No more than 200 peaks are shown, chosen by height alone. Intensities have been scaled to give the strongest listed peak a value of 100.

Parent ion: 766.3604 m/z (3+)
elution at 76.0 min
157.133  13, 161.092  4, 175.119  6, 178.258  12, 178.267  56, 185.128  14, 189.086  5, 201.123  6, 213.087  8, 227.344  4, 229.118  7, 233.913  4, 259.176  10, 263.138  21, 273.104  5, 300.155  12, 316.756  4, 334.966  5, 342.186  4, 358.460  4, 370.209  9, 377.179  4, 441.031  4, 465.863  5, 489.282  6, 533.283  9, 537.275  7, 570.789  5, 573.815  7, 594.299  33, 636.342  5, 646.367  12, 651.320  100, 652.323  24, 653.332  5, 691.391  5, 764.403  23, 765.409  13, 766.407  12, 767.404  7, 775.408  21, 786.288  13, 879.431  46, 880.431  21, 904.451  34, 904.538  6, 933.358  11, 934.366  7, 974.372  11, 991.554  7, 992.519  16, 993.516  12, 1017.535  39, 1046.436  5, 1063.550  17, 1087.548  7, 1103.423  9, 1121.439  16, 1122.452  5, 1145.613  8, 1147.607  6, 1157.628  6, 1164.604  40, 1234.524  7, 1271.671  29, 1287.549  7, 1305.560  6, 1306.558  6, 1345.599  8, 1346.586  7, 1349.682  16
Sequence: STPDGTENGDFLALDLGGTNFR - 0.99
Theoretical neutral mass: 2296.0608 Da
Mass error: -0.6 ppm
Matched intensity: 45%
Bonds covered: 11 of 21
Neutral mass: 2296.059 Da
Peak labels: 175.119 [y1], 537.275 [y4], 594.299 [y5], 651.320 [y6], 764.403 [y7], 879.431 [y8], 992.519 [y9], 1063.550 [y10], 189.086 [b2], 974.372 [b10], 1121.439 [b11], 1234.524 [b12], 1305.560 [b13], 1103.423 [b11-H2O], 1287.549 [b13-H2O], 161.092 [a2], 300.155 [int ALD], 652.323 [y6 13C], 653.332 [y6 13C2], 765.409 [y7 13C], 766.407 [y7 13C2], 767.404 [y7 13C3], 880.431 [y8 13C], 993.516 [y9 13C], 1122.452 [b11 13C], 1306.558 [b13 13C]

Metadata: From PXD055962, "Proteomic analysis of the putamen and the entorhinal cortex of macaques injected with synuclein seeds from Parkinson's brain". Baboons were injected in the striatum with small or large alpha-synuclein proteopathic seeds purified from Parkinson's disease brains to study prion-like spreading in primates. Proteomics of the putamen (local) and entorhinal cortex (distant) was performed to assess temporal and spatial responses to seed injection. Conditions of this sample: organism: Papio (baboon). For digestion, trypsin was used. The mass spectrometer used was Orbitrap Fusion Lumos, with HCD as the fragmentation method.